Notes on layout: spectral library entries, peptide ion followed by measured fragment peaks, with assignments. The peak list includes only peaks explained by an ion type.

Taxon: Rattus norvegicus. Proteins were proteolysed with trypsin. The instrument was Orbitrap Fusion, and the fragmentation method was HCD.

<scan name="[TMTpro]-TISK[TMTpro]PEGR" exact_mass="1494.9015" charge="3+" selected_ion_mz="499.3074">
<productMz>157.1084 158.0923 175.1189 215.1138 232.1404 284.1241 305.2143 378.2670 406.2621 441.2091 458.2357 489.2888 519.3458 519.8438 545.8306 606.3784 632.8914 977.5698 1090.6531</productMz>
<intensity>4 16 36 9 100 7 29 4 22 19 36 4 12 22 5 8 6 6 5</intensity>
<label>"y(1)-H2O" "y(1)-NH3" "y(1)" "y(2)-NH3" "y(2)" "internal-PEG" "intact tag" "a(1)" "b(1)" "y(4)-NH3" "y(4)" "y(6)++" "b(2)" "b(4)++" "y(7)++" "b(3)" "b(6)++" "y(6)" "y(7)"</label>
</scan>
Conf.: 0.99

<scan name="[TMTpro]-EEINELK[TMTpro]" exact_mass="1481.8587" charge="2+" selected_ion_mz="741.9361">
<productMz>305.2142 357.1763 406.2617 434.2565 451.3195 535.3039 563.2991 564.4036 648.3881 675.4326 676.3835 693.4454 733.4196 790.4257 807.4887 891.4738 919.4680 920.5748 1032.5526 1049.6143</productMz>
<intensity>58 5 18 38 100 11 51 26 10 5 25 14 5 27 17 10 62 8 23 13</intensity>
<label>"intact tag" "internal-EIN" "a(1)" "b(1)" "y(1)" "a(2)" "b(2)" "y(2)" "a(3)" "y(3)-H2O" "b(3)" "y(3)" "precursor-NH3++" "b(4)" "y(4)" "a(5)" "b(5)" "y(5)" "b(6)" "y(6)"</label>
</scan>
Conf.: 0.99

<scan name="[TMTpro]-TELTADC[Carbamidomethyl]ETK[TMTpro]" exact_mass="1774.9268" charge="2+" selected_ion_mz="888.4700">
<productMz>305.2144 378.2674 406.2622 451.3199 507.3098 517.2942 535.3049 552.3677 620.3939 648.3889 681.4103 721.4415 731.4261 749.4366 792.4786 802.4628 820.4739 823.4302 841.4409 879.4652 917.4905 935.5008 956.4681 1027.5055 1067.5355 1095.5306 1128.5538 1196.5792 1224.5748 1241.6373 1307.6136 1325.6224 1370.6798</productMz>
<intensity>52 12 61 73 21 9 100 60 24 65 19 8 12 49 5 12 24 4 73 13 5 76 34 32 7 14 30 7 25 17 5 12 12</intensity>
<label>"intact tag" "a(1)" "b(1)" "y(1)" "a(2)" "b(2)-H2O" "b(2)" "y(2)" "a(3)" "b(3)" "y(3)" "a(4)" "b(4)-H2O" "b(4)" "a(5)" "b(5)-H2O" "b(5)" "y(4)-H2O" "y(4)" "precursor-H2O++" "b(6)-H2O" "b(6)" "y(5)" "y(6)" "a(7)" "b(7)" "y(7)" "a(8)" "b(8)" "y(8)" "b(9)-H2O" "b(9)" "y(9)"</label>
</scan>
Conf.: 0.99

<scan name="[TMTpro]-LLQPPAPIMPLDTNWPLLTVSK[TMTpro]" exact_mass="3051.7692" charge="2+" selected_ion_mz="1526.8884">
<productMz>169.0971 183.1492 211.1440 266.1500 305.2144 324.2282 326.1709 342.1844 363.2025 390.3038 418.2986 425.2747 451.3199 476.2869 503.3875 510.2752 520.3425 531.3826 538.3522 541.2616 607.3271 631.4458 637.4200 659.4408 667.3480 727.3417 738.4677 756.4931 851.5517 896.5853 924.5830 1043.6777 1061.6877 1247.7637 1265.7543</productMz>
<intensity>2 10 9 12 19 3 6 6 5 31 67 2 19 11 7 3 3 65 24 3 12 15 8 100 4 7 18 4 6 3 8 2 25 4 3</intensity>
<label>"internal-PA" "internal-PI-CO" "internal-PI" "internal-PPA" "intact tag" "internal-PLL" "internal-PLD" "internal-PIM" "internal-PPAP" "a(1)" "b(1)" "internal-PLLT" "y(1)" "internal-PPAPI" "a(2)" "internal-PAPIM" "y(2)-H2O" "b(2)" "y(2)" "internal-PLDTN" "internal-PPAPIM" "a(3)" "y(3)" "b(3)" "internal-PIMPLD" "internal-PLDTNW" "y(4)" "b(4)" "y(5)" "a(6)" "b(6)" "y(7)-H2O" "y(7)" "y(8)" "b(9)"</label>
</scan>
Conf.: 0.99

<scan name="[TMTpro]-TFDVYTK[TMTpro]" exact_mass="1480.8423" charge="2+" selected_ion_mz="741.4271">
<productMz>305.2142 378.2672 406.2620 451.3196 525.3351 552.3671 553.3300 668.3569 715.4301 739.4310 767.4248 814.4987 902.4937 929.5258 930.4870 1013.5240 1031.5366 1076.5942</productMz>
<intensity>59 7 31 74 5 41 12 100 35 9 40 24 6 6 24 4 6 6</intensity>
<label>"intact tag" "a(1)" "b(1)" "y(1)" "a(2)" "y(2)" "b(2)" "b(3)" "y(3)" "a(4)" "b(4)" "y(4)" "a(5)" "y(5)" "b(5)" "b(6)-H2O" "b(6)" "y(6)"</label>
</scan>
Conf.: 0.99